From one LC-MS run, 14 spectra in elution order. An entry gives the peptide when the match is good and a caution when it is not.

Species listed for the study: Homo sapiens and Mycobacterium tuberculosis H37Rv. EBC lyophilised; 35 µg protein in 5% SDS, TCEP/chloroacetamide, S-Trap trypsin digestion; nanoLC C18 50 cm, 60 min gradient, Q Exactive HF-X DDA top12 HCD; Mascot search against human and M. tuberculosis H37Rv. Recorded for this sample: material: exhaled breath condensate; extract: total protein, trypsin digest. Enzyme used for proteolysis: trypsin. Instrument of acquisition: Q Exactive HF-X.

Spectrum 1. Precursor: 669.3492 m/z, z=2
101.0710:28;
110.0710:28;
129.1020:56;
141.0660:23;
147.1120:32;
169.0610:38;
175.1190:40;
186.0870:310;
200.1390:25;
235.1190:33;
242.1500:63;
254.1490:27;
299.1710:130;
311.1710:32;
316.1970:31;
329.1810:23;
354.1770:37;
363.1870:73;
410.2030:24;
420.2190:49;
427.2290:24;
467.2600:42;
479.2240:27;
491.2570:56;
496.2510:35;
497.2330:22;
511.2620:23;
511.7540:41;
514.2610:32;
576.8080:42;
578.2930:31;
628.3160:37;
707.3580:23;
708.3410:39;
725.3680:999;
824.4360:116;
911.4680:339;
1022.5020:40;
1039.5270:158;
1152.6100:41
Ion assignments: 175.1190 y(1) | 420.2190 y(4) | 491.2570 y(5) | 628.3160 y(6) | 725.3680 y(7) | 363.1870 y(7)++ | 824.4360 y(8) | 911.4680 y(9) | 1039.5270 y(10) | 1152.6100 y(11) | 576.8080 y(11)++ | 186.0870 b(2) | 299.1710 b(3) | 427.2290 b(4) | 514.2610 b(5) | 707.3580 y(7)-H2O | 708.3410 y(7)-NH3 | 1022.5020 y(10)-NH3 | 511.2620 y(10)-H2O++ | 511.7540 y(10)-NH3++ | 169.0610 b(2)-NH3 | 410.2030 b(4)-NH3 | 496.2510 b(5)-H2O | 497.2330 b(5)-NH3 | 235.1190 int(PH) | 242.1500 int(LQ) | 311.1710 int(LQS-H2O) | 329.1810 int(LQS) | 101.0710 imm(Q) | 110.0710 imm(H)
Peptide call: ANLQSVPHASASR
Probability: 0.99
Theoretical neutral mass: 1336.6848 Da | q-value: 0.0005 | Organism: Homo sapiens

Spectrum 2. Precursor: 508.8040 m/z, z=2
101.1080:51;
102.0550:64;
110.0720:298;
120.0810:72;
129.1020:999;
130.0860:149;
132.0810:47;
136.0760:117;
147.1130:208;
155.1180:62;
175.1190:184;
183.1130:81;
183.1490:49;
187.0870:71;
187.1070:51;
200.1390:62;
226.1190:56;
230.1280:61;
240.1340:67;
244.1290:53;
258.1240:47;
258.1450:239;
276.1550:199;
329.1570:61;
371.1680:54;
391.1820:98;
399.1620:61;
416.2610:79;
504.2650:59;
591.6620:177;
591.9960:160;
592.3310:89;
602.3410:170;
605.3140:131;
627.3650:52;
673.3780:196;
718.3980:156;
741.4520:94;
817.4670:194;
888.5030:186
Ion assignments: 147.1130 y(1) | 276.1550 y(2) | 391.1820 y(3) | 504.2650 y(4) | 605.3140 y(5) | 718.3980 y(6) | 817.4670 y(7) | 888.5030 y(8) | 200.1390 b(2) | 741.4520 b(7) | 129.1020 y(1)-H2O | 130.0860 y(1)-NH3 | 258.1450 y(2)-H2O | 183.1130 b(2)-NH3 | 101.1080 a(1) | 102.0550 imm(E)
Peptide call: KAVLTIDEK
Probability: 0.99
Theoretical neutral mass: 1015.5914 Da | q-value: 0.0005 | Organism: Homo sapiens

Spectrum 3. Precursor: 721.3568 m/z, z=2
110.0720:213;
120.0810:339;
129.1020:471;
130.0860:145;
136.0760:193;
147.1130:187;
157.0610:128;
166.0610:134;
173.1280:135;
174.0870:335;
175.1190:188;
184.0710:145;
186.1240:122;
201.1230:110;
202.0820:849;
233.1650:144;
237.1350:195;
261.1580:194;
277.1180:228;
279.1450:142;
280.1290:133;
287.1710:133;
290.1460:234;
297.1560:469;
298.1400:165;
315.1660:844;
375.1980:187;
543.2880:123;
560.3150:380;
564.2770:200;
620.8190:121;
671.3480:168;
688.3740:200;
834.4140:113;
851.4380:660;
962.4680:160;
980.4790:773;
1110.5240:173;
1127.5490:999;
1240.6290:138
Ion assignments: 147.1130 y(1) | 261.1580 y(2) | 375.1980 y(3) | 560.3150 y(4) | 688.3740 y(5) | 851.4380 y(6) | 980.4790 y(7) | 1127.5490 y(8) | 564.2770 y(8)++ | 1240.6290 y(9) | 620.8190 y(9)++ | 202.0820 b(2) | 315.1660 b(3) | 129.1020 y(1)-H2O | 130.0860 y(1)-NH3 | 543.2880 y(4)-NH3 | 671.3480 y(5)-NH3 | 834.4140 y(6)-NH3 | 962.4680 y(7)-H2O | 1110.5240 y(8)-NH3 | 184.0710 b(2)-H2O | 297.1560 b(3)-H2O | 298.1400 b(3)-NH3 | 174.0870 a(2) | 287.1710 a(3) | 173.1280 int(SL-CO) | 201.1230 int(SL) | 277.1180 int(FE) | 120.0810 imm(F) | 136.0760 imm(Y)
Peptide call: NSLFEYQK[+57.0215]NNK
Probability: 0.90
Theoretical neutral mass: 1440.6997 Da | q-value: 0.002 | Organism: Homo sapiens

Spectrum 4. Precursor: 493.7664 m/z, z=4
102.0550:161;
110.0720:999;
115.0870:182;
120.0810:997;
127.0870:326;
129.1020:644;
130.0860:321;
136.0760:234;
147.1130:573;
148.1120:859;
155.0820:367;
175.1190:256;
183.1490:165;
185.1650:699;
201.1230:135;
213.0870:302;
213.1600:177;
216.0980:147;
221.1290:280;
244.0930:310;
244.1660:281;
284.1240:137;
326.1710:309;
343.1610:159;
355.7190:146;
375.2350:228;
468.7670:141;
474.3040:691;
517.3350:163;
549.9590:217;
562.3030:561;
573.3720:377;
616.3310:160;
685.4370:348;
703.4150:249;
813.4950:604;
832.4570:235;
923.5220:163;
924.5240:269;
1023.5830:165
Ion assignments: 175.1190 y(1) | 375.2350 y(3) | 474.3040 y(4) | 573.3720 y(5) | 355.7190 y(6)++ | 468.7670 y(8)++ | 616.3310 y(11)++ | 549.9590 y(14)+++ | 102.0550 imm(E) | 110.0720 imm(H)
Peptide call: NPLVW[+31.9898]VHASPEHVVVTR
Probability: 0.55

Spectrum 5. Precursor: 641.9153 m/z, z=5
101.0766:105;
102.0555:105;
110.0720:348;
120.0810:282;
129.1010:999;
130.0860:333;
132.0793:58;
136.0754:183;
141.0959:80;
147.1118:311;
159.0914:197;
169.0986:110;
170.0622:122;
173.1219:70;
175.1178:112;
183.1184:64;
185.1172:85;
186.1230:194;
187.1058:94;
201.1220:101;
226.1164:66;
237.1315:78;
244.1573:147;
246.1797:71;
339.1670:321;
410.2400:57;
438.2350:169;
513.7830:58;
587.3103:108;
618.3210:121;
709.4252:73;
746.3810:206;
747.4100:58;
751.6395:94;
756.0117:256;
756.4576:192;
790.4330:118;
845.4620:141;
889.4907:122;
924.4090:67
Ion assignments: nothing assigned
Peptide call: unidentified

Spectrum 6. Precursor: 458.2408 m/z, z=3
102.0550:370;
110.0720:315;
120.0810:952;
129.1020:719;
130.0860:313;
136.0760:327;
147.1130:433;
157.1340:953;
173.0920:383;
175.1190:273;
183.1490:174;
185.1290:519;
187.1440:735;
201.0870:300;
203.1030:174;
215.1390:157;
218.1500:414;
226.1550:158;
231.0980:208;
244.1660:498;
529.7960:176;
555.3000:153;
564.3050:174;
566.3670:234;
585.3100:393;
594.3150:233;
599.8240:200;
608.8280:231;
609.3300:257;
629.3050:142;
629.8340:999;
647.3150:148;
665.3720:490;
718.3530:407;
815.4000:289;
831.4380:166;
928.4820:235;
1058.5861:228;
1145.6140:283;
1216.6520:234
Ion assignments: 175.1190 y(1) | 815.4000 y(6) | 928.4820 y(7) | 215.1390 b(2) | 187.1440 a(2) | 102.0550 imm(E) | 110.0720 imm(H)
Peptide call: TLTELSMHWVR
Probability: 0.70
Other candidates: AENTEGQGTPKLK - 0.10

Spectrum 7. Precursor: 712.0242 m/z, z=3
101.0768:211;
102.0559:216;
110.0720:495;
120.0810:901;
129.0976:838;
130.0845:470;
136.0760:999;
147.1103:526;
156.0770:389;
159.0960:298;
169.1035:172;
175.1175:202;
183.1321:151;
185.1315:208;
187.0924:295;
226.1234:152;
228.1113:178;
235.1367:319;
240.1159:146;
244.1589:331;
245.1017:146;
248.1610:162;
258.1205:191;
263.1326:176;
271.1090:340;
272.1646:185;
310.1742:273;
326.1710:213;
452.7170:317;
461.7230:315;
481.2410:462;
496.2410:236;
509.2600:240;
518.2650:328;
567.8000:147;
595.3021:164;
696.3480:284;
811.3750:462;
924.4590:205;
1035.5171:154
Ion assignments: 156.0770 y(1) | 481.2410 y(4) | 461.7230 b(8)++ | 1035.5171 b(9) | 518.2650 b(9)++ | 567.8000 b(10)++ | 452.7170 b(8)-H2O++ | 509.2600 b(9)-H2O++ | 102.0559 a(1) | 326.1710 int(PLD) | 110.0720 imm(H) | 136.0760 imm(Y)
Peptide call: EGAIHREELVYELNPLDH
Probability: 0.90
Theoretical neutral mass: 2133.0491 Da | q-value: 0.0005

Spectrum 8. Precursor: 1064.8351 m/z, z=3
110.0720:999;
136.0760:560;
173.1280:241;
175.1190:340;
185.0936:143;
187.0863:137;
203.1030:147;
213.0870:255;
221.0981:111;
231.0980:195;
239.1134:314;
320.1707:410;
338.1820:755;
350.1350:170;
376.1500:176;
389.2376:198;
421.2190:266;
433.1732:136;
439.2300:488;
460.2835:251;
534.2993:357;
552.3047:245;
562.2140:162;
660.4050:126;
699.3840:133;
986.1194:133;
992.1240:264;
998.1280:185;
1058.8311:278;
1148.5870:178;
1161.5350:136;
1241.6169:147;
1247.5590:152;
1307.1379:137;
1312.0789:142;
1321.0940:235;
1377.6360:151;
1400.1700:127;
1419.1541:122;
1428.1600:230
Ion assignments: 1161.5350 y(21)++ | 1247.5590 y(23)++ | 1321.0940 y(24)++ | 1377.6360 y(25)++ | 1428.1600 y(26)++ | 998.1280 y(27)+++ | 338.1820 b(3) | 439.2300 b(4) | 699.3840 b(6) | 1312.0789 y(24)-H2O++ | 1419.1541 y(26)-H2O++ | 320.1707 b(3)-H2O | 421.2190 b(4)-H2O | 534.2993 b(5)-H2O | 173.1280 a(2) | 1058.8311 precursor-H2O+++ | 203.1030 int(ET-CO) | 213.0870 int(ET-H2O) | 231.0980 int(ET) | 239.1134 int(HT) | 350.1350 int(YGE) | 110.0720 imm(H) | 136.0760 imm(Y)
Peptide call: SLHTLFGDKLCTVATLRETYGEM[+15.9949]ADCCAK
Probability: 0.60

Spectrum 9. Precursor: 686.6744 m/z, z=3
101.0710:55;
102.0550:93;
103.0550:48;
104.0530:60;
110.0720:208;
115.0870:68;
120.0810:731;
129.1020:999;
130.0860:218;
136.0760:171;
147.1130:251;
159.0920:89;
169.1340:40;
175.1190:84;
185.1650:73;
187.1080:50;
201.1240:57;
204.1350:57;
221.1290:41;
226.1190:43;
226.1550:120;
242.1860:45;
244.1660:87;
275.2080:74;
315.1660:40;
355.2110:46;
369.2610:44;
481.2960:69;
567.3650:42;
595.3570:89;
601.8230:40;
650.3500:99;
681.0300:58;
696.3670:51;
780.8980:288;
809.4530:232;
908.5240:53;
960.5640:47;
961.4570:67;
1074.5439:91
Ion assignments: 175.1190 y(1) | 961.4570 y(7) | 1074.5439 y(8) | 159.0920 b(3)++ | 102.0550 imm(E) | 120.0810 imm(F) | 136.0760 imm(Y)
Peptide call: KTSLEDFYLDE[+57.0215]ERTVR
Probability: 0.10
Other candidates: KTSLEDFYLDEE[+57.0215]RTVR - 0.10; KTSLEDFYLD[+57.0215]EERTVR - 0.10

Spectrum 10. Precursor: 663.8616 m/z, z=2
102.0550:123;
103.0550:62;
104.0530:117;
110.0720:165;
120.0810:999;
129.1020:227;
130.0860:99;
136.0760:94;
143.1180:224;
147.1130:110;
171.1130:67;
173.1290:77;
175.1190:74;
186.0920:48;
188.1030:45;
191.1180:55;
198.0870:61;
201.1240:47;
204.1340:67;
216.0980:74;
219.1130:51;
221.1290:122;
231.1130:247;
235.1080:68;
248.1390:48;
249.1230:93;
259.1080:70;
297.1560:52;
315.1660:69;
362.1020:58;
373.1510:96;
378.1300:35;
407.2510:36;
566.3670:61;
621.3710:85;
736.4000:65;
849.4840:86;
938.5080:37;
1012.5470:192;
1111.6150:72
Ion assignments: 147.1130 y(1) | 938.5080 y(8) | 129.1020 y(1)-H2O | 130.0860 y(1)-NH3 | 259.1080 b(2)-NH3 | 248.1390 a(2) | 102.0550 imm(E) | 110.0720 imm(H) | 120.0810 imm(F)
Peptide call: QFLEQVHQGIK
Probability: 0.45
Other candidates: SQVVAGTNYFIK - 0.10

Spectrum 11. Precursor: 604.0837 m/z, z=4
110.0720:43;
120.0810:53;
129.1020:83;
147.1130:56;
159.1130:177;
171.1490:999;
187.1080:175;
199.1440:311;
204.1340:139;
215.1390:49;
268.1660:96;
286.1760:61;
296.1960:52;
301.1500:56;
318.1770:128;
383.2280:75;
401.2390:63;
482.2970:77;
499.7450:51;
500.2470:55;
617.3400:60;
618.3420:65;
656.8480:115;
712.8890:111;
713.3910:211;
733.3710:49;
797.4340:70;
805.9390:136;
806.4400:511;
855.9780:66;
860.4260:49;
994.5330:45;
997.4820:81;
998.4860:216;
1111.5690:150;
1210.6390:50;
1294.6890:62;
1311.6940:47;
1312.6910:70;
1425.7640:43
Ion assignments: 147.1130 y(1) | 204.1340 y(2) | 318.1770 y(3) | 617.3400 y(5) | 860.4260 y(7) | 997.4820 y(8) | 129.1020 y(1)-H2O | 187.1080 y(2)-NH3 | 301.1500 y(3)-NH3 | 110.0720 imm(H) | 120.0810 imm(F)
Peptide call: NSTFRVVSVLTVLHQDWLNGK
Probability: 0.90
Theoretical neutral mass: 2412.2914 Da | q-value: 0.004 | Organism: Homo sapiens

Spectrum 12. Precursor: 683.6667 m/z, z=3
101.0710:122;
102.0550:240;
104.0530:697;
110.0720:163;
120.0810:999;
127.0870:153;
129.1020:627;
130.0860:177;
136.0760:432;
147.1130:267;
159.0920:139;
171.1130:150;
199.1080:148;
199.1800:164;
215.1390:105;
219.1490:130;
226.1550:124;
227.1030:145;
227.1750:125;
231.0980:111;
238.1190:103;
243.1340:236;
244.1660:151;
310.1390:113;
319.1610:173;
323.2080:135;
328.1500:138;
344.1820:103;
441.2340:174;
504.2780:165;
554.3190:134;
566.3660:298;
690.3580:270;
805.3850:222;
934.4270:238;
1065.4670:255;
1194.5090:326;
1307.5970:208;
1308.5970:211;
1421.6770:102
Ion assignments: 147.1130 y(1) | 319.1610 y(3) | 504.2780 y(4) | 690.3580 y(5) | 805.3850 y(6) | 934.4270 y(7) | 1065.4670 y(8) | 1194.5090 y(9) | 1307.5970 y(10) | 129.1020 y(1)-H2O | 130.0860 y(1)-NH3 | 310.1390 int(PTE-H2O) | 328.1500 int(PTE) | 344.1820 int(TEL) | 441.2340 int(PTEL) | 554.3190 int(PTELL) | 102.0550 imm(E) | 104.0530 imm(M) | 159.0920 imm(W) | 1308.5970 y(10) isotope
Peptide call: MGPTELLIEMEDWK[+57.0215]GDK
Probability: 0.40

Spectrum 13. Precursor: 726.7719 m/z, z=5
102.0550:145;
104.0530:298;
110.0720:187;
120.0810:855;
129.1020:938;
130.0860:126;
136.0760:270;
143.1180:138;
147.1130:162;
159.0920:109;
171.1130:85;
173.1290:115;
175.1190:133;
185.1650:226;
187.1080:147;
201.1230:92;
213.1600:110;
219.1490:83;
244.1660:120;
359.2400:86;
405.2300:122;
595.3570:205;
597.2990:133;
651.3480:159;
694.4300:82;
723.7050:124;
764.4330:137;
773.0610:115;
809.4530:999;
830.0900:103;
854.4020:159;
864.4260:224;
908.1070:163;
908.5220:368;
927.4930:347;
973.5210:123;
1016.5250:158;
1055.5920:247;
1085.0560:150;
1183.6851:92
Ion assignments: 175.1190 y(1) | 359.2400 y(3) | 651.3480 y(5) | 764.4330 y(6) | 927.4930 y(7) | 1055.5920 y(8) | 1183.6851 y(9) | 1016.5250 y(16)++ | 1085.0560 y(17)++ | 723.7050 y(17)+++ | 830.0900 y(20)+++ | 864.4260 y(21)+++ | 908.1070 y(22)+++ | 213.1600 b(2) | 595.3570 b(5) | 694.4300 b(6) | 809.4530 b(7) | 405.2300 b(7)++ | 908.5220 b(8) | 185.1650 a(2) | 102.0550 imm(E) | 104.0530 imm(M) | 110.0720 imm(H) | 120.0810 imm(F) | 136.0760 imm(Y)
Peptide call: LVRPEVDVMCTAFHDNEETFLKKYLYEIAR
Probability: 0.99
Theoretical neutral mass: 3628.8058 Da | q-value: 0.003 | Organism: Homo sapiens

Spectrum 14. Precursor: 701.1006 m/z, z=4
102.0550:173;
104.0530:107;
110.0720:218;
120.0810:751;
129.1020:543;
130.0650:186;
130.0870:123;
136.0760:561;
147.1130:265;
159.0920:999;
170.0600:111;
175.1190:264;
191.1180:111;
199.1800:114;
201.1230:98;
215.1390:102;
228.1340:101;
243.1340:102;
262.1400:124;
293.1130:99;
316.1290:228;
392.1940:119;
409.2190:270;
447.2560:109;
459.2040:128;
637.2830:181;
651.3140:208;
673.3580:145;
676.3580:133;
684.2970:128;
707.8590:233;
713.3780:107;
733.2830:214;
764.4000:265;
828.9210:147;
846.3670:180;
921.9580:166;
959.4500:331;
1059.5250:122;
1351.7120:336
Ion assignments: 147.1130 y(1) | 262.1400 y(2) | 447.2560 y(4) | 1059.5250 y(9) | 651.3140 y(11)++ | 707.8590 y(12)++ | 764.4000 y(13)++ | 828.9210 y(14)++ | 921.9580 y(15)++ | 733.2830 b(7) | 846.3670 b(8) | 959.4500 b(9) | 129.1020 y(1)-H2O | 130.0870 y(1)-NH3 | 713.3780 y(6)-H2O | 215.1390 int(EL-CO) | 228.1340 int(LN) | 243.1340 int(EL) | 316.1290 int(WE) | 102.0550 imm(E) | 104.0530 imm(M) | 110.0720 imm(H) | 120.0810 imm(F) | 159.0920 imm(W)
Peptide call: [+27.9949]-SMGGKEDLIWELLNQAQEHFGKDK
Probability: 0.30
Other candidates: S[+27.9949]MGGKEDLIWELLNQAQEHFGKDK - 0.10